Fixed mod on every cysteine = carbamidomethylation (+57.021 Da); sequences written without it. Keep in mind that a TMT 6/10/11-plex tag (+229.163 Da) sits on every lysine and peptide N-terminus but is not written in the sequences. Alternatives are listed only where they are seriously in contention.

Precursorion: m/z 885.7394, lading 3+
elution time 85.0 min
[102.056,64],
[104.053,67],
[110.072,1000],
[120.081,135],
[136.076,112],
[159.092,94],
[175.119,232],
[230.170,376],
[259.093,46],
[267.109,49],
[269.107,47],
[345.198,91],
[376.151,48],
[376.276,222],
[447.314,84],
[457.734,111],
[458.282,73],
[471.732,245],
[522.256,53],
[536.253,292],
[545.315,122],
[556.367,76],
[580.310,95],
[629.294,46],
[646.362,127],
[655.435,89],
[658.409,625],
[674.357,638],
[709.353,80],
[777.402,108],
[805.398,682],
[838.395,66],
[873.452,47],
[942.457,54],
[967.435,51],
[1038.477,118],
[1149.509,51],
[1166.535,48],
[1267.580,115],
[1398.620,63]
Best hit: DLSEMHEWMTQAEEEYLER
Certainty: confident, 99%
Modified residues: only the fixed ones | Elemental formula: C111[13C]4H172N27[15N]O40S2 | Precursor mass error: +5.0 ppm | Intensity explained: 78% | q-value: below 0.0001 | Protein: Dystrophin (Dmd, P11531) | Neutral mass: 2654.196 Da | Residues whose order the peaks leave open: Y16-E18
Interpreted peaks:
102.06,Imm-E
104.05,Imm-M
110.07,Imm-H
136.08,Imm-Y
159.09,Imm-W
175.12,y1
230.17,tag ion
259.09,internal EE
267.11,internal HE
269.11,internal MH
345.20,b1
458.28,b2
471.73,b6^2
536.25,b7^2
545.32,b3
580.31,y4
629.29,b8^2
646.36,a4
674.36,b4
709.35,y5
777.40,a5
805.40,b5
838.40,y6
942.46,b6
967.44,y7
1038.48,y8
1149.51,y9-NH3
1166.54,y9
1267.58,y10
1398.62,y11

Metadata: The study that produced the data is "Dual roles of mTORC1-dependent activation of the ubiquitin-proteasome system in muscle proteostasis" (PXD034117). The sample was prepared from Mus musculus. Sample details: material: skeletal muscle. Digestion protease: trypsin. Data acquired on Q Exactive HF.